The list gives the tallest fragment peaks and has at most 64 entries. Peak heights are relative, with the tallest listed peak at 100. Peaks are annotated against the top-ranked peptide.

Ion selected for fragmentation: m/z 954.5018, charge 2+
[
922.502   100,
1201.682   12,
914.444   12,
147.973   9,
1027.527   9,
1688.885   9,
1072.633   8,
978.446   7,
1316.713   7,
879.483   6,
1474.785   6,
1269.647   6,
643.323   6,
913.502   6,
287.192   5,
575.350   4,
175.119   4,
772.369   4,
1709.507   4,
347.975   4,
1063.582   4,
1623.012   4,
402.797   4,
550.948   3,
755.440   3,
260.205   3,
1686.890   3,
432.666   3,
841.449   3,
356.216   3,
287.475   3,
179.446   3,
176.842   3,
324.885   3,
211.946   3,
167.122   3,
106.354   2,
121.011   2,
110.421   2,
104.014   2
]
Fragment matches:
y1 +R	175.119
y5	575.350
y10	1072.633
y11 +E	1201.682
y12 +D	1316.713
y14 +GT	1474.785
b1 +[+229.1629]-G	287.192
b8	978.446
b5-CH4SO	643.323
b6-CH4SO	772.369
b8-CH4SO	914.444
b9-CH4SO	1027.527
b11-CH4SO	1269.647
prec-CH4SO²⁺	922.502
Rank 1: [+229.1629]-GM[+15.9949]GTDEAAIIEILSSR
How sure: almost certain
Mods: a TMT 6/10/11-plex tag on the N-terminus and oxidation on M2
Molecular formula: C77[13C]4H139N20[15N]O29S
Precursor error: +0.9 ppm
Explained intensity: 67%
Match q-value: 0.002
Neutral mass: 1906.989 Da
Order not shown by the fragments: G3-T4, I9-E11, I12-S15

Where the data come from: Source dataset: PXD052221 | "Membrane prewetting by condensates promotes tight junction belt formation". The biological material was derived from Canis lupus familiaris. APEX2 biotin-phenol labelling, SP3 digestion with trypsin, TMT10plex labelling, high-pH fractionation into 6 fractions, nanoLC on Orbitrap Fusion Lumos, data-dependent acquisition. Sample conditions: strain: MDCK-II. enzyme=trypsin. Instrument used: Orbitrap Fusion Lumos.